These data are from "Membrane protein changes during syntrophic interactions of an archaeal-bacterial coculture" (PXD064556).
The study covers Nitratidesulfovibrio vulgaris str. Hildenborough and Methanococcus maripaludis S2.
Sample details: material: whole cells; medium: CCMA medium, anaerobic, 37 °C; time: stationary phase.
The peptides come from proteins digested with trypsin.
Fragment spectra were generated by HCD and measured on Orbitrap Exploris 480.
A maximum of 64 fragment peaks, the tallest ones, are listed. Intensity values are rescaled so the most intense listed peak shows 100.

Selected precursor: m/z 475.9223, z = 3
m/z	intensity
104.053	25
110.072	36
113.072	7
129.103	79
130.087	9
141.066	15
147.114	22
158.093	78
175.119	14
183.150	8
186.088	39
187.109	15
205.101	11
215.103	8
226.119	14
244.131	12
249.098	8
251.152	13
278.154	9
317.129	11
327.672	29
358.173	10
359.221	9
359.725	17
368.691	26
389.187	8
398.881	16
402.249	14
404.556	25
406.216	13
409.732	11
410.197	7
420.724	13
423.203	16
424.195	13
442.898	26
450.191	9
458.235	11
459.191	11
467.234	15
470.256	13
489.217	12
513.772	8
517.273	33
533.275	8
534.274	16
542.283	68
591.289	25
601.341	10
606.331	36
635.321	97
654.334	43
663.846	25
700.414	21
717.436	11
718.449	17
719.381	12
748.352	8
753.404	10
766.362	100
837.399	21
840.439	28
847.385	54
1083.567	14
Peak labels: 110.07 (imm(H)); 158.09 (y1-NH3); 175.12 (y1); 187.11 (a2); 215.10 (b2); 244.13 (b5²⁺); 327.67 (y5²⁺); 368.69 (y6-NH3²⁺); 402.25 (y3); 404.56 (y11³⁺); 420.72 (y7²⁺); 442.90 (y12³⁺); 470.26 (y8²⁺); 513.77 (y9²⁺); 517.27 (y4); 533.28 (y10-H2O²⁺); 542.28 (y10²⁺); 606.33 (y11²⁺); 654.33 (y5); 663.85 (y12²⁺); 753.40 (y6); 840.44 (y7); 1083.57 (y10)
Peptide candidates:
1. VDKGSVSVHDNLR (prob. 99%)
Mods: none
Calculated monoisotopic mass: 1424.7372 Da
Precursor error: +5.5 ppm
Share of listed intensity explained: 41%
Backbone bonds with an ion: 11 of 12
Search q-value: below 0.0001
From protein: Elongation factor Tu, domain 2 (MMP0738, Q6LZ91)
Protein positions: 164-176
Neutral mass: 1424.745 Da
Order not shown by the fragments: N11-L12
Probable co-eluting peptide: NAMTQQMK (2+, m/z 476.23): 147.11 (y1); 186.09 (b2); 278.15 (y2); 317.13 (b3); 406.22 (y3); 534.27 (y4); 635.32 (y5); 766.36 (y6); 837.40 (y7)